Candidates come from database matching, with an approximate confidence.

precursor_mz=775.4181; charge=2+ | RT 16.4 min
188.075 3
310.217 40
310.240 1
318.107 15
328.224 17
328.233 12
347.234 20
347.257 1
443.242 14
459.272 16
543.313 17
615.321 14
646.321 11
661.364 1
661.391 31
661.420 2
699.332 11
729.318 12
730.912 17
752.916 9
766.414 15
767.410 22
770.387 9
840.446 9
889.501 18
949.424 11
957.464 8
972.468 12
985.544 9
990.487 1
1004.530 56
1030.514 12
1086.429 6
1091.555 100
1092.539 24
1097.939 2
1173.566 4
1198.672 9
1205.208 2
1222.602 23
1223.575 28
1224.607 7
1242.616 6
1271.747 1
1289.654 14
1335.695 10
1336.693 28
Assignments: y3 347.234 | y6 661.391 | y8 889.501 | y9 1004.530 | y10 1091.555 | y11 1222.602 | y12 1335.695 | b3 328.224 | b4 459.272 | b9 990.487 | y5-NH3 543.313 | b3-H2O 310.217 | b9-H2O 972.468 | parent-H2O++ 766.414
Candidate: LTLMSDDLTNVTVK
Assignment confidence: 0.99
Calculated monoisotopic mass: 1548.8069 Da; Mass error: +9.5 ppm; Backbone bonds with an ion: 8 of 13; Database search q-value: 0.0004; Neutral mass: 1548.822 Da; Residues the ladder does not order: L1-T2, D7-L8, N10-V11, T12-K14

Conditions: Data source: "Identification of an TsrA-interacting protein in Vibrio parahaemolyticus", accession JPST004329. The sample: organism: Vibrio parahaemolyticus; strain: RIMD2210633. Proteins were proteolysed with trypsin.